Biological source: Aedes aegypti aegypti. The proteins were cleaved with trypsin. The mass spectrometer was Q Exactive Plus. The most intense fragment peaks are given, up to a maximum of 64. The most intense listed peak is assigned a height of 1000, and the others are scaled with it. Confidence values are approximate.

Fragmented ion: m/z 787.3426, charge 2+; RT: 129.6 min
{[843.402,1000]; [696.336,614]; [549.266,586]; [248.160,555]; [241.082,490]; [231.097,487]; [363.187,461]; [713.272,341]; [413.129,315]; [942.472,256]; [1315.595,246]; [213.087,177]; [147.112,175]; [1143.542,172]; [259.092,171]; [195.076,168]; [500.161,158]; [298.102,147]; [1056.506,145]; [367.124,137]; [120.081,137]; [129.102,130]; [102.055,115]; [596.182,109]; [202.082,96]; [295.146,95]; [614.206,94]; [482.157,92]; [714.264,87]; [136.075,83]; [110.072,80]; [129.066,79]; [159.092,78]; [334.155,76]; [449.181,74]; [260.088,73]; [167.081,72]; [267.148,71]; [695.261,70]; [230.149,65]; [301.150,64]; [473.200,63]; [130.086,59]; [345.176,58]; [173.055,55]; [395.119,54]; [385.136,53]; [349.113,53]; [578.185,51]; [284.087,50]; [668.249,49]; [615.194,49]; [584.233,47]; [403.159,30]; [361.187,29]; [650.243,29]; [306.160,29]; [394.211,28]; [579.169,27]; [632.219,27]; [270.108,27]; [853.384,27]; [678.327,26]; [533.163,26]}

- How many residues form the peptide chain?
  A total of 13 residues.

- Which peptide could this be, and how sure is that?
  EEGDSNVFFWDTK
How sure: almost certain, 99%

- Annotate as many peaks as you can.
  843.402 → y(6)
696.336 → y(5)
549.266 → y(4)
248.160 → y(2)
241.082 → b(2)-H2O
231.097 → a(2)
363.187 → y(3)
713.272 → b(7)-H2O
413.129 → b(4)-H2O
942.472 → y(7)
1315.595 → y(11)
147.112 → y(1)
1143.542 → y(9)
259.092 → b(2)
500.161 → b(5)-H2O
298.102 → b(3)-H2O
1056.506 → y(8)
120.081 → imm F
129.102 → y(1)-H2O
102.055 → a(1)
202.082 → int SN
295.146 → int FF
614.206 → b(6)-H2O
159.092 → imm W
334.155 → int FW
449.181 → int FWD
260.088 → int GDS
267.148 → int FF-CO
230.149 → y(2)-H2O
301.150 → int SNV
130.086 → y(1)-NH3
345.176 → y(3)-H2O
173.055 → int GD
615.194 → b(6)-NH3
403.159 → int WDT
361.187 → int NVF
306.160 → int FW-CO
394.211 → int VFF
632.219 → b(6)
678.327 → y(5)-H2O

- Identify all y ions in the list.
  y1, y2, y3, y4, y5, y6, y7, y8, y9 and y11.

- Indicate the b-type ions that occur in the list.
  b2 and b6.